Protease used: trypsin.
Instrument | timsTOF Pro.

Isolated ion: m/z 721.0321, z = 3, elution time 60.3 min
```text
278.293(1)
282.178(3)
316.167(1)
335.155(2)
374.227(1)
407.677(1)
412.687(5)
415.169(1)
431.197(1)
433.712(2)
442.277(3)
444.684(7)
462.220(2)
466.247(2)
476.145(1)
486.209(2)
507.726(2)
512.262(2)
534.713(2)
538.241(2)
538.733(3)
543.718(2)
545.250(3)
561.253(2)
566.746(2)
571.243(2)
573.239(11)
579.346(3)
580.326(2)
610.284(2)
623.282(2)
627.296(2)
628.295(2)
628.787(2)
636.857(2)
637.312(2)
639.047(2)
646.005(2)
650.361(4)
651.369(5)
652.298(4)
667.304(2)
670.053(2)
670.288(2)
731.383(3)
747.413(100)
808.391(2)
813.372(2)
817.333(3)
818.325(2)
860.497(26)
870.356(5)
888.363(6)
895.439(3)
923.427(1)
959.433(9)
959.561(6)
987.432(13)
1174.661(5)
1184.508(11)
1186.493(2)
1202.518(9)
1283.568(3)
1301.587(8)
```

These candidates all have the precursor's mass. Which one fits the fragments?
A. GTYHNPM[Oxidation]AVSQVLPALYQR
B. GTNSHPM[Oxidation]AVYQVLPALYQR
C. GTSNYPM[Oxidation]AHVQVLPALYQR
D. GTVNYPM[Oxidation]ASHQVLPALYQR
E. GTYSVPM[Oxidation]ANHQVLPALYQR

A, that is, GTYHNPM[Oxidation]AVSQVLPALYQR. How many b and y ions does each candidate match? 14 for A, 7 for B, 7 for C, 8 for D and 7 for E.

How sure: 99%
Annotated peaks:
282.18	int LPA
415.17	int YHN
444.68	b8++
466.25	y3
573.24	b5
650.36	y5
670.29	b6
747.41	y6
817.33	b7
860.50	y7
870.36	b8-H2O
888.36	b8
959.43	a9
959.56	y8
987.43	b9
1174.66	y10
1184.51	b11-H2O
1202.52	b11
1283.57	b12-H2O
1301.59	b12